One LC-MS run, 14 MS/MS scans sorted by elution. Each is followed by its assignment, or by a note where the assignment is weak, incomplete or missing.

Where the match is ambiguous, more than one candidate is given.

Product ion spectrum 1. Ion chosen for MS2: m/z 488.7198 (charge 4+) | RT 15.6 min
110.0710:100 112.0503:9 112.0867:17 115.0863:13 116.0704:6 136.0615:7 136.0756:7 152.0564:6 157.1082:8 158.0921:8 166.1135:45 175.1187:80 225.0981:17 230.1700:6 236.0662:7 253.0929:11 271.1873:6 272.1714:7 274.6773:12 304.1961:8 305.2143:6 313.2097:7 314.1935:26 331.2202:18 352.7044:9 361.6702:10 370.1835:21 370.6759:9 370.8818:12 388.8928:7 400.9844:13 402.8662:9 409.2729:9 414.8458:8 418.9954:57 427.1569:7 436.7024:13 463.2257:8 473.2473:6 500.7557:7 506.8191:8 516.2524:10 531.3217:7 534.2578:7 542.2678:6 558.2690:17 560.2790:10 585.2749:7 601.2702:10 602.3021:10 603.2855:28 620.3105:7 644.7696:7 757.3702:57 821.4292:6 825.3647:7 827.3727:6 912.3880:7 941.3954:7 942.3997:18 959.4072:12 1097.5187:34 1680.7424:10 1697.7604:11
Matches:
#1 [TMTpro]-SRS[Phospho]SYDDHSSDRR, tentative
#2 [TMTpro]-SRSS[Phospho]YDDHSSDRR, tentative
Too few site-determining ions to place the modification firmly.
Peak annotations, taking the likeliest candidate:
mz,ion
110.0710,imm. H
112.0867,imm. R-NH3
136.0756,imm. Y
157.1082,y1-H2O
158.0921,y1-NH3
166.1135,y2 2+
175.1187,y1
225.0981,internal HS
253.0929,internal DH
274.6773,b2 2+
305.2143,tag ion
313.2097,y2-H2O
314.1935,y2-NH3
331.2202,y2
352.7044,b4-H3PO4 2+
370.1835,y6-H2O 2+
370.6759,y6-NH3 2+
427.1569,internal DHSS
436.7024,y7 2+
516.2524,y4-NH3
531.3217,b2-NH3
602.3021,y5-H2O
603.2855,y5-NH3
620.3105,y5
757.3702,y6
1097.5187,b7-H3PO4

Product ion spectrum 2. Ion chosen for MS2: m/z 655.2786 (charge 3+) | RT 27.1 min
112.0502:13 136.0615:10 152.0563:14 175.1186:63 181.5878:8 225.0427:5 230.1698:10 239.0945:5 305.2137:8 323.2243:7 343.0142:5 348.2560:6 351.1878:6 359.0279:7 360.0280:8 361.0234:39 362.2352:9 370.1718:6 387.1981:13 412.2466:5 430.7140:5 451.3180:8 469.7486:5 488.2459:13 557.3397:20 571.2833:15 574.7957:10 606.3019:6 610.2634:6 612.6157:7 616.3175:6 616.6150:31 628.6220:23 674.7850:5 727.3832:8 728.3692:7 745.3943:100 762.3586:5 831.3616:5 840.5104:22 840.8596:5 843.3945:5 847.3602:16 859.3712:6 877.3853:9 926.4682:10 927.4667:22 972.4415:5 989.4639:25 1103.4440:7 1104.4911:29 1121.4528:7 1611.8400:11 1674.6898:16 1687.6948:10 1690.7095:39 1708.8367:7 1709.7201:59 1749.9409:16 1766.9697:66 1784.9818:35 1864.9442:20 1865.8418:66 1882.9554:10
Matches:
#1 [TMTpro]-GSS[Phospho]EDDEDTRTPDR, tentative
#2 [TMTpro]-GS[Phospho]SEDDEDTRTPDR, tentative
Too few site-determining ions to place the modification firmly.
Protein's organism: Mus musculus
Peak annotations, taking the likeliest candidate:
mz,ion
175.1186,y1
305.2137,tag ion
362.2352,b1
370.1718,y3-NH3
387.1981,y3
430.7140,y7 2+
488.2459,y4
610.2634,y10 2+
674.7850,y11 2+
727.3832,y6-H2O
728.3692,y6-NH3
745.3943,y6
762.3586,b5-H3PO4
843.3945,y7-NH3
877.3853,b6-H3PO4
972.4415,y8-NH3
989.4639,y8
1104.4911,y9
1121.4528,b8-H3PO4
1674.6898,b12

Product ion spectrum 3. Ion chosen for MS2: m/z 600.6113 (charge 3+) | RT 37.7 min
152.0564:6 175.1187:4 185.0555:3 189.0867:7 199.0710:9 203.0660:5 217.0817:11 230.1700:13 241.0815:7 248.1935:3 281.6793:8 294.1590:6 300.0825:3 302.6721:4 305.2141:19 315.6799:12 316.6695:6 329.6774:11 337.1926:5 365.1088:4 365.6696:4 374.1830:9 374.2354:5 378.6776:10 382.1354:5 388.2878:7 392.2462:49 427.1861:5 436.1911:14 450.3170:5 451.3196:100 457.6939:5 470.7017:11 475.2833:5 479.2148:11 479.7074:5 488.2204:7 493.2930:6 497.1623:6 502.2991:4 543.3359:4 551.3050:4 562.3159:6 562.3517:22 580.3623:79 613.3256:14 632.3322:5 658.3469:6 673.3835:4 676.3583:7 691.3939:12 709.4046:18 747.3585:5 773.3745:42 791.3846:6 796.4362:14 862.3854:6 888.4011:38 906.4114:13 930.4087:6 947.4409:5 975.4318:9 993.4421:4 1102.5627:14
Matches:
#1 [TMTpro]-STS[Phospho]NDDSEEK[TMTpro], firm
Modifications: a TMTpro tag on the N-terminus, phosphorylation on S3 and a TMTpro tag on K10
Protein's organism: Mus musculus
Peak annotations:
mz,ion
185.0555,internal DS-H2O
189.0867,internal SE-CO
199.0710,internal SE-H2O
203.0660,internal DS
217.0817,internal SE
281.6793,y2-H2O 2+
305.2141,tag ion
392.2462,b1
451.3196,y1
475.2833,b2-H2O
493.2930,b2
562.3159,b3-H3PO4
562.3517,y2-H2O
580.3623,y2
676.3583,b4-H3PO4
691.3939,y3-H2O
709.4046,y3
791.3846,b5-H3PO4
796.4362,y4
906.4114,b6-H3PO4
993.4421,b7-H3PO4

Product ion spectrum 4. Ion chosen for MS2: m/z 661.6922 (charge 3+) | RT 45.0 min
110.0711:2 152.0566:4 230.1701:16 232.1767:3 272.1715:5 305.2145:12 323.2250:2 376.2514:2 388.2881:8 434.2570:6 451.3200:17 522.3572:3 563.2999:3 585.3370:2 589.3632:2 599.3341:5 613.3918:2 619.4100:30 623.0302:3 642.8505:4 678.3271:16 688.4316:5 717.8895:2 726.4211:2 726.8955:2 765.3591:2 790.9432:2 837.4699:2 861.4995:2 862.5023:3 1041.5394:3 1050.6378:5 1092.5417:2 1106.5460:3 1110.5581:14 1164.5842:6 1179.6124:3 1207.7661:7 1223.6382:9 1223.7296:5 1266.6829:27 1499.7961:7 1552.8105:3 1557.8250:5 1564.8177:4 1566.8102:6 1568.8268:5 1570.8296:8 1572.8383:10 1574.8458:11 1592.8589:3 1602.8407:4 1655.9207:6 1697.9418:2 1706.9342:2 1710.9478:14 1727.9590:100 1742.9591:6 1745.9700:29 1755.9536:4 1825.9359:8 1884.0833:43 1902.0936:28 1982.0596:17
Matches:
#1 [TMTpro]-EEDSK[TMTpro]S[Phospho]PAK[TMTpro], firm
Modifications: a TMTpro tag on the N-terminus, a TMTpro tag on K5, phosphorylation on S6 and a TMTpro tag on K9
Protein's organism: Mus musculus
Peak annotations:
mz,ion
305.2145,tag ion
434.2570,b1
451.3200,y1
522.3572,y2
563.2999,b2
599.3341,b5 2+
619.4100,y3
678.3271,b3
688.4316,y4-H3PO4
717.8895,b8-H3PO4 2+
726.4211,y8-H3PO4 2+
765.3591,b4
1207.7661,y6-H3PO4
1266.6829,b6-H3PO4

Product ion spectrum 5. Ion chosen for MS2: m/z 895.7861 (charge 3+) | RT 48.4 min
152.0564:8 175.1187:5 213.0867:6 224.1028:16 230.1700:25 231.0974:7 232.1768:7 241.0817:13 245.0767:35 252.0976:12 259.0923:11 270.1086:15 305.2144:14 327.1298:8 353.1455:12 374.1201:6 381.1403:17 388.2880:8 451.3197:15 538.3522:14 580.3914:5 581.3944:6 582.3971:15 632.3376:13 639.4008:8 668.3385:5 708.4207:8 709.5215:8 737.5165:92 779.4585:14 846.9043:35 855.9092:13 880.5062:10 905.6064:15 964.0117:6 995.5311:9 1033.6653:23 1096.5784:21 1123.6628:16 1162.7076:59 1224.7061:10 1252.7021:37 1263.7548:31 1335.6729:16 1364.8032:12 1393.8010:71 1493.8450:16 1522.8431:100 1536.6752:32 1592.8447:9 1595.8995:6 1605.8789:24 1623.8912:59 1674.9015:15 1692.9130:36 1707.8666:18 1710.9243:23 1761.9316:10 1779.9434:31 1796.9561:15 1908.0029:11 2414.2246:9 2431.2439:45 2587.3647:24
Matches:
#1 [TMTpro]-K[TMTpro]QEEEPQDDTAS[Phospho]TSK[TMTpro], firm
Modifications: a TMTpro tag on the N-terminus, a TMTpro tag on K1, phosphorylation on S12 and a TMTpro tag on K15
Protein's organism: Mus musculus
Peak annotations:
mz,ion
305.2144,tag ion
451.3197,y1
538.3522,y2
639.4008,y3
668.3385,y10-H3PO4 2+
708.4207,y4-H3PO4
709.5215,a1
737.5165,b1
779.4585,y5-H3PO4
880.5062,y6-H3PO4
995.5311,y7-H3PO4
1123.6628,b4
1224.7061,a5
1252.7021,b5
1335.6729,y10-H3PO4
1592.8447,b8
1707.8666,b9

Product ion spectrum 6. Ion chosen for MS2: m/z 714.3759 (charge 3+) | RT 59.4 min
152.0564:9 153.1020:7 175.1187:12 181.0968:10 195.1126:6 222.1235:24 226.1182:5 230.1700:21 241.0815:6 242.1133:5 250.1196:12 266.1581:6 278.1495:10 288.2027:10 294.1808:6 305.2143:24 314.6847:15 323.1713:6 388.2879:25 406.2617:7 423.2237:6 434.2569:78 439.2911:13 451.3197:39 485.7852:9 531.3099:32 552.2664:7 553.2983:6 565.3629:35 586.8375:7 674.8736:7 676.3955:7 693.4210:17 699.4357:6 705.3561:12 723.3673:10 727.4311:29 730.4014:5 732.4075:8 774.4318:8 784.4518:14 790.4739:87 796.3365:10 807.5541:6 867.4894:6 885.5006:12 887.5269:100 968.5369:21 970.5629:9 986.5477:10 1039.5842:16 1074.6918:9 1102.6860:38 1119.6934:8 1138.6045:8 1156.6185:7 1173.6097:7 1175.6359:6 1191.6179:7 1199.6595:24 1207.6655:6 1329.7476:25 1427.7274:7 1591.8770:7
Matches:
#1 [TMTpro]-EPPVGTTST[Phospho]PPQNK[TMTpro], good
Modifications: a TMTpro tag on the N-terminus, phosphorylation on T9 and a TMTpro tag on K14
Protein's organism: Mus musculus
Peak annotations:
mz,ion
195.1126,internal PP
226.1182,internal PQ
294.1808,internal PPV
305.2143,tag ion
323.1713,internal PPQ
406.2617,a1
434.2569,b1
451.3197,y1
485.7852,y6-H3PO4 2+
531.3099,b2
553.2983,internal PPVGTT
565.3629,y2
676.3955,y3-NH3
693.4210,y3
699.4357,a4
727.4311,b4
784.4518,b5
790.4739,y4
867.4894,b6-H2O
885.5006,b6
887.5269,y5
968.5369,b7-H2O
970.5629,y6-H3PO4
986.5477,b7
1156.6185,b9-H3PO4

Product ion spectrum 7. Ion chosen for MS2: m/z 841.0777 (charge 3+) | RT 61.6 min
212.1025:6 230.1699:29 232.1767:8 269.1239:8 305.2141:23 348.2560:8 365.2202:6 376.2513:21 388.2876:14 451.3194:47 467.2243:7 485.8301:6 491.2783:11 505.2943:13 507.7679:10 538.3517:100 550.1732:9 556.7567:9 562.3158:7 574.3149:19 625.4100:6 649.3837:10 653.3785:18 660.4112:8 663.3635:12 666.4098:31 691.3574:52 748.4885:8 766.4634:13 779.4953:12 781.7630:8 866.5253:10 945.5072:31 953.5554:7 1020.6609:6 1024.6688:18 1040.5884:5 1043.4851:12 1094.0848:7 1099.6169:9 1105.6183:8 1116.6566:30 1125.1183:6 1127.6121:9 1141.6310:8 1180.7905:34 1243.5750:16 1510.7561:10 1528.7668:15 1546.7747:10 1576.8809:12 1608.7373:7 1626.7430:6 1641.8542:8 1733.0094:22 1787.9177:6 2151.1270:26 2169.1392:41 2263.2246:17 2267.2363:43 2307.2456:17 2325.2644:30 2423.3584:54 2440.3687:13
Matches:
#1 [TMTpro]-RAQS[Phospho]TDS[Phospho]LGTSSSLQSK[TMTpro], good
Modifications: a TMTpro tag on the N-terminus, phosphorylation on S4, phosphorylation on S7 and a TMTpro tag on K17
Protein's organism: Mus musculus
Peak annotations:
mz,ion
305.2141,tag ion
365.2202,b4-H3PO4 2+
451.3194,y1
538.3517,y2
556.7567,b7-H3PO4 2+
562.3158,y8-H2O 2+
649.3837,y3-NH3
660.4112,b3
666.4098,y3
779.4953,y4
866.5253,y5
945.5072,b6-H3PO4
953.5554,y6
1040.5884,y7
1043.4851,b6
1141.6310,y8

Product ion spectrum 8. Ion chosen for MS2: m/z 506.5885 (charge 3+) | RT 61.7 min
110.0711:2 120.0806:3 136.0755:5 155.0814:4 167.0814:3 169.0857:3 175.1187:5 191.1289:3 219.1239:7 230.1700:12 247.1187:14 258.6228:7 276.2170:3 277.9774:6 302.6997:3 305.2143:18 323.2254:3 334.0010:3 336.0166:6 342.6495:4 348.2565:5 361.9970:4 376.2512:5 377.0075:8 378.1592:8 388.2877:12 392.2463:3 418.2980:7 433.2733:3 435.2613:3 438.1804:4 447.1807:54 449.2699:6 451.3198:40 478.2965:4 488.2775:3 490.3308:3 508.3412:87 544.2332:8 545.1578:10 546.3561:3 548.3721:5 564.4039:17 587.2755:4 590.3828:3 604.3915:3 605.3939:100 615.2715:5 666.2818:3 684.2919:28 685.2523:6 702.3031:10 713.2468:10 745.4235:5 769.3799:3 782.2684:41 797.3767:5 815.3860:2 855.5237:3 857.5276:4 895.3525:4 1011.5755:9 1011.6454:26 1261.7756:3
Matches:
#1 [TMTpro]-LVSS[Phospho]ES[Phospho]K[TMTpro], fair
#2 [TMTpro]-LVS[Phospho]S[Phospho]ESK[TMTpro], speculative
#3 [TMTpro]-LVS[Phospho]SES[Phospho]K[TMTpro], speculative
Too few site-determining ions to place the modification firmly.
Protein's organism: Mus musculus
Peak annotations, taking the likeliest candidate:
mz,ion
305.2143,tag ion
418.2980,b1
451.3198,y1
604.3915,b3

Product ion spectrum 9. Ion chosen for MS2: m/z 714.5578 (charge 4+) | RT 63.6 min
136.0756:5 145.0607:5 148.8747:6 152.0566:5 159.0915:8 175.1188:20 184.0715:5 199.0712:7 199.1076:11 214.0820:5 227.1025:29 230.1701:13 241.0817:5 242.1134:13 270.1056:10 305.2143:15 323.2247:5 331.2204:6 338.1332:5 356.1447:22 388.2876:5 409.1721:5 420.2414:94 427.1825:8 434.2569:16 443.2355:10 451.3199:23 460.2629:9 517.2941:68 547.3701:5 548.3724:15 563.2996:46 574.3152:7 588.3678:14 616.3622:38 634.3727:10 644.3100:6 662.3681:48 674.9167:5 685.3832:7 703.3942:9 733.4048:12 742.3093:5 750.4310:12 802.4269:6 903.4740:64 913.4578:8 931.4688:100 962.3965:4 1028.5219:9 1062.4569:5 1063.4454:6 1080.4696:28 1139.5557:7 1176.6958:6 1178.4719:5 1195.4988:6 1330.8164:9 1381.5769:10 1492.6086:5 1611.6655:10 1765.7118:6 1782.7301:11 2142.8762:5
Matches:
#1 [TMTpro]-DPVSGSGAGNTEWDTGYDS[Phospho]DERR, good
#2 [TMTpro]-DPVSGSGAGNTEWDT[Phospho]GYDSDERR, speculative
Too few site-determining ions to place the modification firmly.
Modifications: a TMTpro tag on the N-terminus and phosphorylation on S19
Protein's organism: Mus musculus
Peak annotations, taking the likeliest candidate:
mz,ion
136.0756,imm. Y
159.0915,imm. W
175.1188,y1
305.2143,tag ion
331.2204,y2
420.2414,b1
443.2355,y3-NH3
460.2629,y3
517.2941,b2
588.3678,a3
616.3622,b3
644.3100,y5-H3PO4
685.3832,b4-H2O
703.3942,b4
1080.4696,y9-H3PO4
1195.4988,y10-H3PO4
1381.5769,y11-H3PO4
1611.6655,y13-H3PO4
1782.7301,y15-H3PO4

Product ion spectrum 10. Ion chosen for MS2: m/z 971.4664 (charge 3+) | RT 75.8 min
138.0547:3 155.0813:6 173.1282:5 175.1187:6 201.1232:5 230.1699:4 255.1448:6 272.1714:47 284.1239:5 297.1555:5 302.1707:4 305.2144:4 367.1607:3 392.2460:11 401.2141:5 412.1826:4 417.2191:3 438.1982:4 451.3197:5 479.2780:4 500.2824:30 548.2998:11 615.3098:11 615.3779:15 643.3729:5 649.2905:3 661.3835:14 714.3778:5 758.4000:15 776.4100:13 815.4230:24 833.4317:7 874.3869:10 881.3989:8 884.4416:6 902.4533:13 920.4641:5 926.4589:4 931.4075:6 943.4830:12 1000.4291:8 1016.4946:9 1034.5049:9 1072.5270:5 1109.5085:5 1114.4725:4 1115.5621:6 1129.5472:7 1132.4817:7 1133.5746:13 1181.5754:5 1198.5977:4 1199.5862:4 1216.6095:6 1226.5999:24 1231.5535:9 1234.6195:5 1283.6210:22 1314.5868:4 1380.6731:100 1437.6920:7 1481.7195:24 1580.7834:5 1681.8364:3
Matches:
#1 [TMTpro]-SSS[Phospho]IDGSNVTVTPGPGEQTVDVEPR, good
Modifications: a TMTpro tag on the N-terminus and phosphorylation on S3
Protein's organism: Mus musculus
Peak annotations:
mz,ion
155.0813,internal PG
173.1282,internal VT-CO
175.1187,y1
201.1232,internal VT
255.1448,y2-NH3
272.1714,y2
284.1239,internal PGE
302.1707,internal TVT
305.2144,tag ion
392.2460,b1
401.2141,y3
412.1826,internal PGEQ
438.1982,internal PGPGE
479.2780,b2
500.2824,y4
548.2998,b3-H3PO4
615.3098,y5
661.3835,b4-H3PO4
714.3778,y6
776.4100,b5-H3PO4
815.4230,y7
833.4317,b6-H3PO4
874.3869,b5
920.4641,b7-H3PO4
926.4589,y8-NH3
931.4075,b6
943.4830,y8
1000.4291,b7-H2O
1034.5049,b8-H3PO4
1072.5270,y9
1114.4725,b8-H2O
1129.5472,y10
1132.4817,b8
1133.5746,b9-H3PO4
1226.5999,y11
1231.5535,b9
1234.6195,b10-H3PO4
1283.6210,y12
1314.5868,b10-H2O
1380.6731,y13
1481.7195,y14
1580.7834,y15
1681.8364,y16

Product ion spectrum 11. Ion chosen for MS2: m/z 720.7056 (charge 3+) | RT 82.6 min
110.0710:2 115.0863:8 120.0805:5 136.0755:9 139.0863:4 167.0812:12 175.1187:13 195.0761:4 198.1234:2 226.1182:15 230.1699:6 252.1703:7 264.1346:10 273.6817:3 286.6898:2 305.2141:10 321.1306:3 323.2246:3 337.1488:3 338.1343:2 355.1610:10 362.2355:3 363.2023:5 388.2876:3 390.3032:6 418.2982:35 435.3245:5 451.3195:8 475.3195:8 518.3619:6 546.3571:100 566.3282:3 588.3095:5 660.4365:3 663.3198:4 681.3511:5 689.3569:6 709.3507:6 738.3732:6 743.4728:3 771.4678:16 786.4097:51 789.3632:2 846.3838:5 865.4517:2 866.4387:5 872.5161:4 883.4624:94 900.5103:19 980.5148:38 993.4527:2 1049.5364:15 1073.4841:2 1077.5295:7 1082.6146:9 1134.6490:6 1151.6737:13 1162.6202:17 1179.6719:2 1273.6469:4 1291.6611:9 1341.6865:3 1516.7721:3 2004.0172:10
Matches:
#1 [TMTpro]-LQPQEIS[Phospho]PPPTANLDR, firm
Modifications: a TMTpro tag on the N-terminus and phosphorylation on S7
Protein's organism: Mus musculus
Peak annotations:
mz,ion
175.1187,y1
198.1234,internal QP-CO
226.1182,internal QP
305.2141,tag ion
337.1488,internal PQE-H2O
355.1610,internal PQE
390.3032,a1
418.2982,b1
518.3619,a2
546.3571,b2
588.3095,y5
689.3569,y6
743.4728,a4
771.4678,b4
786.4097,y7
865.4517,y8-H2O
866.4387,y8-NH3
872.5161,a5
883.4624,y8
900.5103,b5
980.5148,y9
1049.5364,y10-H3PO4
1082.6146,b7-H3PO4
1162.6202,y11-H3PO4
1179.6719,b8-H3PO4
1291.6611,y12-H3PO4
1516.7721,y14-H3PO4

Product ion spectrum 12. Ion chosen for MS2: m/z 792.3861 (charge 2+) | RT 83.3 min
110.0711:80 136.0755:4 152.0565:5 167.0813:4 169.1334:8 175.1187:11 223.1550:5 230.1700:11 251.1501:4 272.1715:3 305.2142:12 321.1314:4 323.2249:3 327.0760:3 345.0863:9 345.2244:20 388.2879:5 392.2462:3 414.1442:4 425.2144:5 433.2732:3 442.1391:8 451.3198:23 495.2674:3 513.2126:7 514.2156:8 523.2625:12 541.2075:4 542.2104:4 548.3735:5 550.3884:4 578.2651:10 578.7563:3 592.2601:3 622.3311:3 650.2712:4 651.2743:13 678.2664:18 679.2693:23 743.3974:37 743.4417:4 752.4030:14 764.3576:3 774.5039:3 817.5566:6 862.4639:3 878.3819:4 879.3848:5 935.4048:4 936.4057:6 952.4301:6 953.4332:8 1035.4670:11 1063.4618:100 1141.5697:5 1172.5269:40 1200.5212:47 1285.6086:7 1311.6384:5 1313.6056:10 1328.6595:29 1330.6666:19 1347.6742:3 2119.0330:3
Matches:
#1 [TMTpro]-SYS[Phospho]STLTDLGR, fair
Peak annotations:
mz,ion
136.0755,imm. Y
175.1187,y1
305.2142,tag ion
345.2244,y3
392.2462,b1
743.3974,precursor-H3PO4 2+
862.4639,y8
1141.5697,b8-H3PO4

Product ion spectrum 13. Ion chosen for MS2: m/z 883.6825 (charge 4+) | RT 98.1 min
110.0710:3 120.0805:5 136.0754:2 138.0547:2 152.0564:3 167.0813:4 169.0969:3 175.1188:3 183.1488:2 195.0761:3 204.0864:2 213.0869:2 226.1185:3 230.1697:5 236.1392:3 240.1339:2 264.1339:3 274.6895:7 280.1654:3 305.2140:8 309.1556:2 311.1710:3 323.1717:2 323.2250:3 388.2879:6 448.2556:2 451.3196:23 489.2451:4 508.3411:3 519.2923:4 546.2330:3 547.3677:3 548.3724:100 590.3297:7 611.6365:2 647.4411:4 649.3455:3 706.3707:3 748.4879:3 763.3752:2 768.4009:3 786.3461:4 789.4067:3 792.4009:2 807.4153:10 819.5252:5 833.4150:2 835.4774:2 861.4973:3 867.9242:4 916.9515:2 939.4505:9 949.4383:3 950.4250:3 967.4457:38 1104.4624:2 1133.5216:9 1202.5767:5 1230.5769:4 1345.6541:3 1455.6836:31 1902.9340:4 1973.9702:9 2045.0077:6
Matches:
#1 [TMTpro]-TENGTC[Carbamidomethyl]PS[Phospho]PPQPLS[Phospho]PAAALGSGSAATVPK[TMTpro], tentative
#2 [TMTpro]-TENGTC[Carbamidomethyl]PS[Phospho]PPQPLSPAAALGS[Phospho]GSAATVPK[TMTpro], speculative
#3 [TMTpro]-TENGTC[Carbamidomethyl]PS[Phospho]PPQPLSPAAALGSGS[Phospho]AATVPK[TMTpro], speculative
Too few site-determining ions to place the modification firmly.
Protein's organism: Mus musculus
Peak annotations, taking the likeliest candidate:
mz,ion
169.0969,internal PA
226.1185,internal PQ
240.1339,internal PAA
274.6895,y2 2+
305.2140,tag ion
311.1710,internal PAAA
323.1717,internal PPQ
451.3196,y1
546.2330,internal PLS[Phospho]PA
548.3724,y2
647.4411,y3
649.3455,b3
706.3707,b4
748.4879,y4
789.4067,b5-H2O
807.4153,b5
819.5252,y5
939.4505,a6
949.4383,b6-H2O
950.4250,b6-NH3
967.4457,b6
1133.5216,b8-H3PO4
1230.5769,b9-H3PO4
1455.6836,b11-H3PO4

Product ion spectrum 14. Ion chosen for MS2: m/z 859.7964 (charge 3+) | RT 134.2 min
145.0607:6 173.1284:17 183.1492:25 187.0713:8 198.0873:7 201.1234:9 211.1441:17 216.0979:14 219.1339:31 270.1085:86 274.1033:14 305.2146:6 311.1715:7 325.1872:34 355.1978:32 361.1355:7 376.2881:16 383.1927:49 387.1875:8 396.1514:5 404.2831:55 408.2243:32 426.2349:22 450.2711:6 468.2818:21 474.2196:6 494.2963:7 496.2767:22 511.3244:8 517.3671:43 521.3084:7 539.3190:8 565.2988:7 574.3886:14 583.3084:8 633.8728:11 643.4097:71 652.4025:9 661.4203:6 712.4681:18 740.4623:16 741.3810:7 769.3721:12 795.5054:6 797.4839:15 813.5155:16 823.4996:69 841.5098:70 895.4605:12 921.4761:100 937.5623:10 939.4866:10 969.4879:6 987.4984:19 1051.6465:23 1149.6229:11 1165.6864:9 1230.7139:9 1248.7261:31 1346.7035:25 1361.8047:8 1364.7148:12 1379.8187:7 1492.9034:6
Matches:
#1 [TMTpro]-VIGS[Phospho]PTPLNTLLPGDLLSGESI, good
Modifications: a TMTpro tag on the N-terminus and phosphorylation on S4
Protein's organism: Mus musculus
Peak annotations:
mz,ion
145.0607,internal SG
183.1492,internal PL-CO
187.0713,internal GE
198.0873,internal NT-H2O
201.1234,y2-H2O
211.1441,internal PL
216.0979,internal NT
219.1339,y2
270.1085,internal PGD
274.1033,internal SGE
305.2146,tag ion
325.1872,internal PLN
361.1355,internal SGES
376.2881,a1
383.1927,internal LPGD
387.1875,y4-H2O
404.2831,b1
426.2349,internal TPLN
474.2196,y5-H2O
496.2767,internal PGDLL
517.3671,b2
539.3190,internal PLNTL
574.3886,b3
583.3084,internal PGDLLS
643.4097,b4-H3PO4
652.4025,internal PLNTLL
740.4623,b5-H3PO4
741.3810,b4
841.5098,b6-H3PO4
921.4761,b6-H2O
939.4866,b6
969.4879,y10-H2O
987.4984,y10
1051.6465,b8-H3PO4
1149.6229,b8
1165.6864,b9-H3PO4
1346.7035,b10-H2O
1364.7148,b10
1379.8187,b11-H3PO4
1492.9034,b12-H3PO4

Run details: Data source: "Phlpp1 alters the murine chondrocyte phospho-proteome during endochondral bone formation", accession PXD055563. Organism: Mus musculus. Sample details: material: chondrocytes; extract: phosphopeptide enriched (Fe-NTA); fraction: 05. Digestion: trypsin. The peptides were measured on Orbitrap Fusion Lumos.